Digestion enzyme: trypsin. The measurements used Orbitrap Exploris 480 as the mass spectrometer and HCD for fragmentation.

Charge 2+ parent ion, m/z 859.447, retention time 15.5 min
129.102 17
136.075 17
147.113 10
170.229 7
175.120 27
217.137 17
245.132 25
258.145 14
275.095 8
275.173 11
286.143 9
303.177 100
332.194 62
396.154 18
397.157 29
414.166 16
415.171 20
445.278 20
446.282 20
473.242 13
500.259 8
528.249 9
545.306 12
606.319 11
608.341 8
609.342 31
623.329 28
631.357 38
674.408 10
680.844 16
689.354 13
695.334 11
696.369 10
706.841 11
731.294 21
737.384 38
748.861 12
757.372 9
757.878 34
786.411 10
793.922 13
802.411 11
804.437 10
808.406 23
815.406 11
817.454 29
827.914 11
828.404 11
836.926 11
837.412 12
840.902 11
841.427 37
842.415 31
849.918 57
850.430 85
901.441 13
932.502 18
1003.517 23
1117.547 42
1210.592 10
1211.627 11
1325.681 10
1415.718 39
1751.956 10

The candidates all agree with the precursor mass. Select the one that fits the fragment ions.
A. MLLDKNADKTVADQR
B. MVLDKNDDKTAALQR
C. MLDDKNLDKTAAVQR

Answer: A

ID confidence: very high, 99%
Labelled peaks: 175.120 [y1]; 303.177 [y2]; 689.354 [y6]; 817.454 [y7]; 1003.517 [y9]; 1117.547 [y10]; 623.329 [y11++]; 680.844 [y12++]; 737.384 [y13++]; 793.922 [y14++]; 245.132 [b2]; 473.242 [b4]; 786.411 [b7]; 901.441 [b8]; 1415.718 [b13]; 606.319 [b11-H2O++]; 217.137 [a2]